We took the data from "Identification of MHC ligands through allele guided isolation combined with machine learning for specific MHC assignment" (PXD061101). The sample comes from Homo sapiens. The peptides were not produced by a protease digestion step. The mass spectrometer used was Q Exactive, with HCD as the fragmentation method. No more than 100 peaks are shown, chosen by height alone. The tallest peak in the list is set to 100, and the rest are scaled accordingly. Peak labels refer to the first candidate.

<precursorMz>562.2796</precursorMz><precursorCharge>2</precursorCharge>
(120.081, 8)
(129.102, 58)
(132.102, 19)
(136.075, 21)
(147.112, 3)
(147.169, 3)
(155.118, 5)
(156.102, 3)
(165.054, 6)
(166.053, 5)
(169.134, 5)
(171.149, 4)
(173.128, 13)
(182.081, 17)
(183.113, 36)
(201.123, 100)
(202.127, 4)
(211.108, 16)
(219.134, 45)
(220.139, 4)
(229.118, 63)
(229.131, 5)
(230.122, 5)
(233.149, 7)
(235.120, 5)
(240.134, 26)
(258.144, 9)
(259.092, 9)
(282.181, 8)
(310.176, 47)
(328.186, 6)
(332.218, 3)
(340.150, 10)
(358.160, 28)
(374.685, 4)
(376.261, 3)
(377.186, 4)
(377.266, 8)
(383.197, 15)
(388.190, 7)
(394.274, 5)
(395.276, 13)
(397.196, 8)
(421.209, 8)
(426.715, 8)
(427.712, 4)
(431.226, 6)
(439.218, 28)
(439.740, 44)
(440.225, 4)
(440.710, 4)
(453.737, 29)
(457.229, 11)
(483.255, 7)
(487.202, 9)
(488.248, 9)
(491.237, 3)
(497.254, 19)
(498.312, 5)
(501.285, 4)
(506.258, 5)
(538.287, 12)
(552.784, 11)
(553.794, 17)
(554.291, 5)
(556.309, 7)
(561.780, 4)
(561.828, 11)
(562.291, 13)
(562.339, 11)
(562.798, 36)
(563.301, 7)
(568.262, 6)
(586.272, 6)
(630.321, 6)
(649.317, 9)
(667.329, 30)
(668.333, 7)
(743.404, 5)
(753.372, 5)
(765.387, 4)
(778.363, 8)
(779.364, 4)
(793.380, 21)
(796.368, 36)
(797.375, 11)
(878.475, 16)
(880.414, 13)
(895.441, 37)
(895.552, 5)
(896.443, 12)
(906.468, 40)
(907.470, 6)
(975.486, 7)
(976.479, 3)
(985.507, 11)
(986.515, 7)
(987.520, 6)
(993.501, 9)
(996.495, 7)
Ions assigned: y(1) +Y 182.081; y(2) +K 310.176; y(3) +E 439.218; y(4) +V 538.287; y(5) +E 667.329; y(6) +E 796.368; y(7) +V 895.441; b(2) +EV 229.118; b(3) +V 328.186; b(4) +E 457.229; b(5) +E 586.272; y(3)-18 421.209; y(5)-18 649.317; y(6)-18 778.363; b(2)-18 211.108; b(5)-18 568.262; a(2) 201.123; internal VEE-18 340.150; internal VEE 358.160; internal EEVE 487.202; Imm-Y 136.075; a(2) isotope 202.127; b(2) isotope 230.122; y(3) isotope 440.225; y(5) isotope 668.333; y(6)-18 isotope 779.364; y(6) isotope 797.375; y(7) isotope 896.443
Top candidate: EVVEEVEKY, 99%
Mods: none
Formula: C50H78N10O19
Calculated mass: 1122.5445 Da
Mass error: +0.2 ppm
Share of listed intensity explained: 41%
Bond coverage: 7 of 8
From protein: CWF19-like protein 1 (CWF19L1, Q69YN2)
Residues: 380-388